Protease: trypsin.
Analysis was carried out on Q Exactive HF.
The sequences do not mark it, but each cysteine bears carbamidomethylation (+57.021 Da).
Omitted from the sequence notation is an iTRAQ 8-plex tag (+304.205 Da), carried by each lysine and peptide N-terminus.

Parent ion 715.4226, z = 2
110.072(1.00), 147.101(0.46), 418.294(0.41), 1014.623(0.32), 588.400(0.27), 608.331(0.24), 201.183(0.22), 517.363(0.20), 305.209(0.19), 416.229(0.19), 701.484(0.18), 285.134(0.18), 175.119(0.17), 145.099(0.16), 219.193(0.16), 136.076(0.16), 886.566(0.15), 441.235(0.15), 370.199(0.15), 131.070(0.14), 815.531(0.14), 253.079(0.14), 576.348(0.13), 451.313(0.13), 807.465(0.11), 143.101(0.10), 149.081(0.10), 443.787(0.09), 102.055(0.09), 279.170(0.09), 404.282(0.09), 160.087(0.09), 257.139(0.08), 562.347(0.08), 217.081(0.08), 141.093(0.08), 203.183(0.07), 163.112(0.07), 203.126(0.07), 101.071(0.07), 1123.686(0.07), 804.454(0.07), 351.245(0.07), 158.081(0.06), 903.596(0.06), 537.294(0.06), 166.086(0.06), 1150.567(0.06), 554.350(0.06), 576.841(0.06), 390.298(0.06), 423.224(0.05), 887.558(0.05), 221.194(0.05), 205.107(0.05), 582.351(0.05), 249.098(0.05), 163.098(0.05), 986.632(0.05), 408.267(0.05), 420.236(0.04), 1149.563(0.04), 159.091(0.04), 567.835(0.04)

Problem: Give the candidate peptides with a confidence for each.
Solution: IVAINAQHFL - 0.99

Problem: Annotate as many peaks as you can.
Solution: 110.072 Imm-H, 418.294 b1, 1014.623 b7, 588.400 b3, 517.363 b2, 416.229 y3, 701.484 b4, 886.566 b6, 815.531 b5, 576.348 b8++, 279.170 y2, 101.071 Imm-Q, 390.298 a1, 986.632 a7, 567.835 b8-NH3++

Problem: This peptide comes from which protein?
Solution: rRNA 2'-O-methyltransferase fibrillarin (C7M84_011161, A0A3R7Q7K5), residues 243 to 252.

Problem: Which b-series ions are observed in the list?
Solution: b1, b2, b3, b4, b5, b6, b7 and b8.

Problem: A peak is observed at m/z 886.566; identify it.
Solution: m/z 886.566 is b6: the first 6 residues (IVAINA), charge 1+.

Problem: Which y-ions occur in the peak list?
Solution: y2 and y3.